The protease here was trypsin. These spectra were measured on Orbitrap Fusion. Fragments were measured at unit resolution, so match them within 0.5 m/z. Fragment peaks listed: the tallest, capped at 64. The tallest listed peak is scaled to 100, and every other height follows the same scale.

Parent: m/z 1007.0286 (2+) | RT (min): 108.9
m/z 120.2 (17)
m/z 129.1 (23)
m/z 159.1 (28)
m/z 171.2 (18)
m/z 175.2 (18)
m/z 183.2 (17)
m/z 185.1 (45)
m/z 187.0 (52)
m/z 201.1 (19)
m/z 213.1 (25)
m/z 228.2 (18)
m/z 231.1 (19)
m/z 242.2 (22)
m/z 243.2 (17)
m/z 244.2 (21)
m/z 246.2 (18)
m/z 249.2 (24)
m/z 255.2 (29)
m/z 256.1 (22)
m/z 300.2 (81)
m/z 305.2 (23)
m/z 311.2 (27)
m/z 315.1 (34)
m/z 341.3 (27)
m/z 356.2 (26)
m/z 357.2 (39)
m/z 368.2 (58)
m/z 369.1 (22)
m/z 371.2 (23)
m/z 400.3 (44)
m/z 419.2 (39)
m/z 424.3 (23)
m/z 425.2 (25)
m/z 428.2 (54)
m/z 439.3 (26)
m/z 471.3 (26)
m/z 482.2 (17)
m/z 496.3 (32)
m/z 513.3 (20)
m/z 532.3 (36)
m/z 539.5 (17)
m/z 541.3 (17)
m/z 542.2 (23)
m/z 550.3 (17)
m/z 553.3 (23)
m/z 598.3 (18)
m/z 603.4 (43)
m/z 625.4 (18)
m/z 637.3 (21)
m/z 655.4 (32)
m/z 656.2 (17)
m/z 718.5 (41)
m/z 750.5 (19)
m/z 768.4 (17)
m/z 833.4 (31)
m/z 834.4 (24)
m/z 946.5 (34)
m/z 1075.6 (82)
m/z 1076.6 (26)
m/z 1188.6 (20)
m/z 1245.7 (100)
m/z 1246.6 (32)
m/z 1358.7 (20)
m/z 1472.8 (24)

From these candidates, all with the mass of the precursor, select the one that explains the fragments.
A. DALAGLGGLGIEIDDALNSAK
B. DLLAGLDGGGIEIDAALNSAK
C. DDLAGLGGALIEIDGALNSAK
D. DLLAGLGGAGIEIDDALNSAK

It is A, DALAGLGGLGIEIDDALNSAK.

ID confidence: 99%
Annotation:
129.1	y1-H2O
159.1	a2
187.0	b2
201.1	y2-NH3
300.2	b3
305.2	y3
371.2	b4
400.3	a5
419.2	y4
428.2	b5
513.3	a6
532.3	y5
541.3	b6
598.3	b7
603.4	y6
637.3	b8-H2O
655.4	b8
656.2	b8 isotope
718.5	y7
750.5	b9-H2O
768.4	b9
833.4	y8
946.5	y9
1075.6	y10
1076.6	y10 isotope
1188.6	y11
1245.7	y12
1246.6	y12 isotope
1358.7	y13
1472.8	y15